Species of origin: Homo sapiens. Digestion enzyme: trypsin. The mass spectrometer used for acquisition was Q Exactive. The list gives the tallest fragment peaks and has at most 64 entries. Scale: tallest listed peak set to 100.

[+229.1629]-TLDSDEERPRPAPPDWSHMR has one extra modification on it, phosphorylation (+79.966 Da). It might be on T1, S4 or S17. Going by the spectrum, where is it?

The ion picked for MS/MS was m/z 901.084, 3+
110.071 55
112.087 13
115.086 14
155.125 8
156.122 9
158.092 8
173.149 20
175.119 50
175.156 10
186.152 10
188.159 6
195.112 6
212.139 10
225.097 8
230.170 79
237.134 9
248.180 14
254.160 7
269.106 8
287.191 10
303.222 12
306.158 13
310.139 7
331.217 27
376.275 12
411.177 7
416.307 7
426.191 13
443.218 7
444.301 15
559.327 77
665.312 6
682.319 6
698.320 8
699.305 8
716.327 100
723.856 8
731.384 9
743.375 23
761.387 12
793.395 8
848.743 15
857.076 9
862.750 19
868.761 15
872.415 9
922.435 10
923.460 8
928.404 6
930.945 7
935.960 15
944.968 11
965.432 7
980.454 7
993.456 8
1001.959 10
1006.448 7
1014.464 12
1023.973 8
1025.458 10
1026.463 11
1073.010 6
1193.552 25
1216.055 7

Judged by b(1) at 331.217, b(2) at 444.301 and b(3) at 559.327, the fit is to S4 and not to T1. Compatible with y(5) at 716.327, y(8) at 1025.458 and y(10) at 1193.552: S4. Not compatible: S17. Result: site S4, [+229.1629]-TLDS[+79.9663]DEERPRPAPPDWSHMR.

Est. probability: 99%
Fragment matches: 110.071 -> Imm-H; 112.087 -> Imm-R-NH3; 158.092 -> y(1)-NH3; 175.119 -> y(1); 195.112 -> PP internal; 225.097 -> SH internal; 230.170 -> tag ion; 254.160 -> RP internal; 269.106 -> HM internal; 303.222 -> a(1); 306.158 -> y(2); 310.139 -> PPD internal; 331.217 -> b(1); 411.177 -> WSH internal; 416.307 -> a(2); 426.191 -> y(3)-NH3; 443.218 -> y(3); 444.301 -> b(2); 559.327 -> b(3); 698.320 -> y(5)-H2O; 699.305 -> y(5)-NH3; 716.327 -> y(5); 723.856 -> y(12) 2+; 743.375 -> b(5)-H3PO4; 793.395 -> y(13)-NH3 2+; 872.415 -> b(6)-H3PO4; 922.435 -> y(15)-NH3 2+; 928.404 -> y(7); 930.945 -> y(15) 2+; 993.456 -> b(15) 2+; 1025.458 -> y(8); 1026.463 -> y(8) isotope; 1193.552 -> y(10)